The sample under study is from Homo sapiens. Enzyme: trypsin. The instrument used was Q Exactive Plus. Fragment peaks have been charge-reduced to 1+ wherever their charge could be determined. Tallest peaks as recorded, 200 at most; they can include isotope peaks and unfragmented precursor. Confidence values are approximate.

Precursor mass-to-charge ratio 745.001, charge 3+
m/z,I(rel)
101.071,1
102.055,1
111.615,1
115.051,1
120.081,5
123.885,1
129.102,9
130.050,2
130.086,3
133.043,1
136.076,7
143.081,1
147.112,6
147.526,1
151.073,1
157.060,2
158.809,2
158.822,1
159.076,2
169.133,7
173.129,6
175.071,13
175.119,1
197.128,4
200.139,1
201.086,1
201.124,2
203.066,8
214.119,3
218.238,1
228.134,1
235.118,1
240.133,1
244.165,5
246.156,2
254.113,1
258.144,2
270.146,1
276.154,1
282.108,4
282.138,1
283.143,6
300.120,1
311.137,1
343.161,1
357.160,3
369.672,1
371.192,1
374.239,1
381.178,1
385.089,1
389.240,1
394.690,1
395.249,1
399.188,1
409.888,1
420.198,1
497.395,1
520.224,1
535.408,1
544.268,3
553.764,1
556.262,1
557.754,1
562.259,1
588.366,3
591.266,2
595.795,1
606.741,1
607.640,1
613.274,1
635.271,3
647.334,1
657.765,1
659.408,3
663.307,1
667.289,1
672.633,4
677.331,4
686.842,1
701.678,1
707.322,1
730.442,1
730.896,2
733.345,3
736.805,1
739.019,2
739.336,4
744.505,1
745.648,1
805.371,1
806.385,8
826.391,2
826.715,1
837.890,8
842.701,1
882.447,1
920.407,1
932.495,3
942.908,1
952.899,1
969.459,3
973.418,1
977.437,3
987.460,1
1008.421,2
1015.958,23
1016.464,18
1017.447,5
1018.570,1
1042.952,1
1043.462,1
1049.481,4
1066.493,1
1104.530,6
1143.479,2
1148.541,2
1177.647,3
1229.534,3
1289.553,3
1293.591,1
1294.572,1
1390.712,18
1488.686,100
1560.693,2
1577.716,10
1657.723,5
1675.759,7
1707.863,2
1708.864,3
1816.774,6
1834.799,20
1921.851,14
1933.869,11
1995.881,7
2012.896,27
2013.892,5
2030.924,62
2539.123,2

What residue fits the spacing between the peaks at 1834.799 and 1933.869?
Peak-to-peak difference 99.070; matches valine (V), residue mass 99.068.

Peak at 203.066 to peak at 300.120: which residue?
It works out to 97.054, which fits proline (P) (residue mass 97.053).

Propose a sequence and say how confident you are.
{"DSPVC(cam)PHFTTNGNENSSIEK": "99%"}

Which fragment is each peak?
102.055 (immonium E); 120.081 (immonium F); 129.102 (y1-18); 130.086 (y1-17); 133.043 (immonium C(cam)); 147.112 (y1); 169.133 (int PV-28); 173.129 (int SI-28); 175.071 (a2); 197.128 (int PV); 201.124 (int SI); 203.066 (b2); 235.118 (int PH); 258.144 (y2-18); 276.154 (y2); 282.108 (b3-18); 300.120 (b3); 357.160 (int PVC(cam)); 371.192 (a4); 381.178 (b4-18); 389.240 (y3); 394.690 (y7-18^2); 399.188 (b4); 591.266 (int PVC(cam)PH); 806.385 (y7); 837.890 (y15^2); 1015.958 (y18^2); 1016.464 (y18^2 iso1); 1293.591 (y12); 1560.693 (y14-17); 1577.716 (y14); 1657.723 (y15-17); 1816.774 (y16-18); 1834.799 (y16); 1933.869 (y17); 2012.896 (y18-18); 2013.892 (y18-18 iso1); 2030.924 (y18)

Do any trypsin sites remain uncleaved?
No missed cleavages.

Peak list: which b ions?
b2, b3 and b4.

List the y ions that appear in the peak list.
y1, y2, y3, y7, y12, y14, y15, y16, y17 and y18.

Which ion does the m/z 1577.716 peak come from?
The peak at m/z 1577.716 comes from y14, that is, the last 14 residues (HFTTNGNENSSIEK), charge 1+.